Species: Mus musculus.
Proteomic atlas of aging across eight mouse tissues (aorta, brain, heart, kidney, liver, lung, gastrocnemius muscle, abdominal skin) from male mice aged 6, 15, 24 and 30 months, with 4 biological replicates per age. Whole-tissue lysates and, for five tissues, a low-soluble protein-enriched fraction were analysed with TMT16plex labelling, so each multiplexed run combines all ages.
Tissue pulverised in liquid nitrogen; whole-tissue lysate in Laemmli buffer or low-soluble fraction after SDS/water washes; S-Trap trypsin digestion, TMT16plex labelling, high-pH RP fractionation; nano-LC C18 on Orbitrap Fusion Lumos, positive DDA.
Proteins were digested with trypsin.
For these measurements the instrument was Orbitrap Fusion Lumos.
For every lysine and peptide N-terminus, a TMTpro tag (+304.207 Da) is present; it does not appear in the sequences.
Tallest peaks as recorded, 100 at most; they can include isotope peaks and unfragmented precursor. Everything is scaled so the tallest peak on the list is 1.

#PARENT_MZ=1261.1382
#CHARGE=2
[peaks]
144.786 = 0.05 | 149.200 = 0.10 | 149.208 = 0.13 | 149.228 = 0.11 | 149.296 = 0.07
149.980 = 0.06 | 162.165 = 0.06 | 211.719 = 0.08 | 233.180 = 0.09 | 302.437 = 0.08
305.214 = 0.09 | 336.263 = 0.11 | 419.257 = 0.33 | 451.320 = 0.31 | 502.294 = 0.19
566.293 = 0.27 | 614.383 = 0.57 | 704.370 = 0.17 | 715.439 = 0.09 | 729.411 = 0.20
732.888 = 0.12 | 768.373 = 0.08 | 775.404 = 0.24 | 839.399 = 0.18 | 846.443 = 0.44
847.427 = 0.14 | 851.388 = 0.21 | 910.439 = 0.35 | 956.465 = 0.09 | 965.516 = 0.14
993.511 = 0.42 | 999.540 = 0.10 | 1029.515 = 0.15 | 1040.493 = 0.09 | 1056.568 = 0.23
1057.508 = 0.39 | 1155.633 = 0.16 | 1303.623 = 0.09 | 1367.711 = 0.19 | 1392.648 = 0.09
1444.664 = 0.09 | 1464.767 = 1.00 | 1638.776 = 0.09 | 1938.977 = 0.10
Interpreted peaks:
305.214 tag ion
419.257 b1
451.320 y1
502.294 b2-CH4SO
566.293 b2
614.383 y2
704.370 b3-CH4SO
729.411 y3
732.888 y11++
768.373 b3
775.404 b4-CH4SO
839.399 b4
846.443 b5-CH4SO
910.439 b5
993.511 b6-CH4SO
999.540 y6
1029.515 a6
1040.493 b6-NH3
1056.568 y7
1057.508 b6
1155.633 y8
1367.711 y10
1464.767 y11
Rank 1: NM[Oxidation]W[Oxidation]AAFPPDVGGNVDYK
Confidence: high, 90%
Modifications: oxidation on M2 and oxidation on W3
Calculated monoisotopic mass: 2520.2604 Da
Matched intensity: 75%
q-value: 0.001
Neutral mass: 2520.262 Da
Order not shown by the fragments: P8-D9, G12-V14